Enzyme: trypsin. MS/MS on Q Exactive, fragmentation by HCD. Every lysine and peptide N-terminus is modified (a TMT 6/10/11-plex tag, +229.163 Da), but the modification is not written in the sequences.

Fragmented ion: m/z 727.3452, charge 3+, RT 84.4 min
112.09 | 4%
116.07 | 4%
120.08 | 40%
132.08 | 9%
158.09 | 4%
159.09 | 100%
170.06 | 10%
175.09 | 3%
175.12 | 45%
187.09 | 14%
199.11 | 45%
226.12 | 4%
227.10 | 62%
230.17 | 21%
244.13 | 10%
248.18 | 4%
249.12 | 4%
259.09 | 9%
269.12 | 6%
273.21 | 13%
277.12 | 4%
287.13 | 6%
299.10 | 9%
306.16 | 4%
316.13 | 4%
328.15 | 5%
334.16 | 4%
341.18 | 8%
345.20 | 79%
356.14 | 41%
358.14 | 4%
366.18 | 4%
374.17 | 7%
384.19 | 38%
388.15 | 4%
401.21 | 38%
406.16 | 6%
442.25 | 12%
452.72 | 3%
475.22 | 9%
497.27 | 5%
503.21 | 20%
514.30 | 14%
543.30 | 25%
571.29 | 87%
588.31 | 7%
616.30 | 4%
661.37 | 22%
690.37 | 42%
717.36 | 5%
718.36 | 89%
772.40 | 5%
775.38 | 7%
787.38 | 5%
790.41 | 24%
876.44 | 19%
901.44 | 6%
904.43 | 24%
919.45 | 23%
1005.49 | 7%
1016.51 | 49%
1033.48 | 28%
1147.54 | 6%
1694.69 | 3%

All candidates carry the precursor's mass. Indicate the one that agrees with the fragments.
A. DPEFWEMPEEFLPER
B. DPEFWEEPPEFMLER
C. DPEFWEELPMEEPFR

DPEFWEMPEEFLPER, labeled A.

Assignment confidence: confident, 99%
Ions assigned: 159.09 = Imm-W; 718.36 = b4; 571.29 = b3; 345.20 = b1; 227.10 = internal PE; 1016.51 = y8; 199.11 = internal PE-CO; 175.12 = y1; 690.37 = a4; 356.14 = internal PEE; 120.08 = Imm-F; 384.19 = y3-NH3; 401.21 = y3; 1033.48 = b6; 543.30 = a3; 904.43 = b5; 790.41 = y6; 919.45 = y7; 661.37 = y5; 230.17 = whole tag; 503.21 = internal PEEF; 876.44 = a5; 514.30 = y4; 442.25 = b2; 259.09 = internal EE; 1005.49 = a6; 374.17 = internal PEF; 1147.54 = y9; 287.13 = y2-NH3; 901.44 = y7-H2O; 406.16 = internal EEF; 772.40 = y6-H2O; 497.27 = y4-NH3; 277.12 = internal EF; 158.09 = y1-NH3; 334.16 = internal FW; 249.12 = internal EF-CO; 388.15 = internal EEF-H2O; 316.13 = internal WE; 358.14 = internal EMP; 112.09 = Imm-R-NH3; 306.16 = internal FW-CO; 616.30 = internal PEEFL